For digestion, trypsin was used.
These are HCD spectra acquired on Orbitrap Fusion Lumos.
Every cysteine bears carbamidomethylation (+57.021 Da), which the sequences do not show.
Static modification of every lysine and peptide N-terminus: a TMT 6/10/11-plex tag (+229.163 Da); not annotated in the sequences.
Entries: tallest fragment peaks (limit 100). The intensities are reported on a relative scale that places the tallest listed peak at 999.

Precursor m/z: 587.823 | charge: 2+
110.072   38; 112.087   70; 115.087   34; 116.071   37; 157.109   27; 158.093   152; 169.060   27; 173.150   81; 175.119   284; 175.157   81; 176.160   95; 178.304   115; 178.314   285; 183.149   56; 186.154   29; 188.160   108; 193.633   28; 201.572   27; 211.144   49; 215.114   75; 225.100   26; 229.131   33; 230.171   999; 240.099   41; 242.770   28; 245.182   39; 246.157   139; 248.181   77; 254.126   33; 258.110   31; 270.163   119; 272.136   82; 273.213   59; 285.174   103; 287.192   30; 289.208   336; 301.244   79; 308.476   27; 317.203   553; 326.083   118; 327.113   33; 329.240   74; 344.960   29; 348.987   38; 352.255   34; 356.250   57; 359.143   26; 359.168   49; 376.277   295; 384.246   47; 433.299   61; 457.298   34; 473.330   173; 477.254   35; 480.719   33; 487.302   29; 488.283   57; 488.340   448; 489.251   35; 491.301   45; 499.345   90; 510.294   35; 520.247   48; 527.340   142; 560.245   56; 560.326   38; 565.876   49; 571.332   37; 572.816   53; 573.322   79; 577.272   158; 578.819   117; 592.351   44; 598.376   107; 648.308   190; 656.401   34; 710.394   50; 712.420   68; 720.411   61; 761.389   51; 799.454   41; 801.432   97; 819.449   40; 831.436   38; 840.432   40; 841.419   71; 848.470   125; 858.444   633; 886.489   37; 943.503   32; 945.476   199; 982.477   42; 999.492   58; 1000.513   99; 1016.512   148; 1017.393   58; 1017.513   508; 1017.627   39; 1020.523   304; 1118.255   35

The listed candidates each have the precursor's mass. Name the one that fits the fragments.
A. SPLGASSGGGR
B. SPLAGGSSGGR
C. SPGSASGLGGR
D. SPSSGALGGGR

The answer is B, SPLAGGSSGGR.

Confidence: very strong
Explained peaks:
m/z 112.087: imm. R-NH3
m/z 157.109: y1-H2O
m/z 158.093: y1-NH3
m/z 175.119: y1
m/z 215.114: y2-NH3
m/z 230.171: whole tag
m/z 272.136: y3-NH3
m/z 289.208: a1
m/z 317.203: b1
m/z 359.168: y4-NH3
m/z 499.345: a3
m/z 520.247: y6
m/z 527.340: b3
m/z 560.245: y7-NH3
m/z 577.272: y7
m/z 578.819: prec-H2O^2
m/z 598.376: b4
m/z 648.308: y8
m/z 712.420: b6
m/z 761.389: y9
m/z 799.454: b7
m/z 840.432: y10-H2O
m/z 841.419: y10-NH3
m/z 858.444: y10
m/z 886.489: b8
m/z 943.503: b9